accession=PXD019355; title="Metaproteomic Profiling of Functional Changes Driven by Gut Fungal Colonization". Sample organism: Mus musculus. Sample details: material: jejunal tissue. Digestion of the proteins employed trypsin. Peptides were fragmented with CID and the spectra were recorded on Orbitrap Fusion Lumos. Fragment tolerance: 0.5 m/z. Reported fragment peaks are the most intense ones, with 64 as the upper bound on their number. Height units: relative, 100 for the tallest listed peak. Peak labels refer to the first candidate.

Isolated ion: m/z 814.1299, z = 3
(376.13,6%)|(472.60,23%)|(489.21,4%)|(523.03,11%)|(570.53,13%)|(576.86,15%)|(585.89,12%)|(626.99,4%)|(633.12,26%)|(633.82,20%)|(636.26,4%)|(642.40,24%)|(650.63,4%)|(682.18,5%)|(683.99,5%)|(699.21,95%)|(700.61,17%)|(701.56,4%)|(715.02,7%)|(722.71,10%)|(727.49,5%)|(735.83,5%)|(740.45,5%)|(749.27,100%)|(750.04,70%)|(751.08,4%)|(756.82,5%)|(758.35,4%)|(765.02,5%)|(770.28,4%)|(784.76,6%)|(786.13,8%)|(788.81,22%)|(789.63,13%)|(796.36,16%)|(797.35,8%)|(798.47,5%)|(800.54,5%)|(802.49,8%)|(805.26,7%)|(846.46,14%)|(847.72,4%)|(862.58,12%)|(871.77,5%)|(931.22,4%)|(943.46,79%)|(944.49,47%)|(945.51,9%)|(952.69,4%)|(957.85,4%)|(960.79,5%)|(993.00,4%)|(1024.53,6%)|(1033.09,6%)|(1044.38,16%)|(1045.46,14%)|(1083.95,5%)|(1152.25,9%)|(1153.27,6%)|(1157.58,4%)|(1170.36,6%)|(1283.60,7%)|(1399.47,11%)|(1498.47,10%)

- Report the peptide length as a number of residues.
  A total of 17 residues.

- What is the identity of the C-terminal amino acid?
  That is lysine (K).

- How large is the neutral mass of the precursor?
  Take the m/z, subtract 1.00728, multiply what remains by 3, and you get 2439.368 Da.

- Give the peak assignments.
  376.13 y1 | 489.21 y2 | 699.21 y4 | 846.46 y5 | 943.46 y6 | 472.60 y6++ | 1044.38 y7 | 523.03 y7++ | 1157.58 y8 | 715.02 y11++ | 1170.36 b8 | 585.89 b8++ | 642.40 b9++ | 749.27 b11++ | 1033.09 b16++ | 682.18 y4-NH3 | 1152.25 b8-H2O | 576.86 b8-H2O++ | 633.12 b9-H2O++ | 788.81 b12-H2O++ | 570.53 y8-H2O++ or y8-NH3++ | 944.49 y6 isotope | 1153.27 b8-H2O isotope

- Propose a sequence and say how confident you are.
  [TMT6plex]-YVEEFDASLLTPFPLLK[TMT6plex], confident

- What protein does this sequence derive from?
  Glutathione S-transferase A1 (Gsta1, P13745), residues 166 to 182 (other genes whose proteins hold it: 2).

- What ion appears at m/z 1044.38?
  The peak at m/z 1044.38 belongs to y7, i.e. the last 7 residues (TPFPLLK), charge 1+.

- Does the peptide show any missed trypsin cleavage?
  There are none.

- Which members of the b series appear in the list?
  b8, b9, b11 and b16.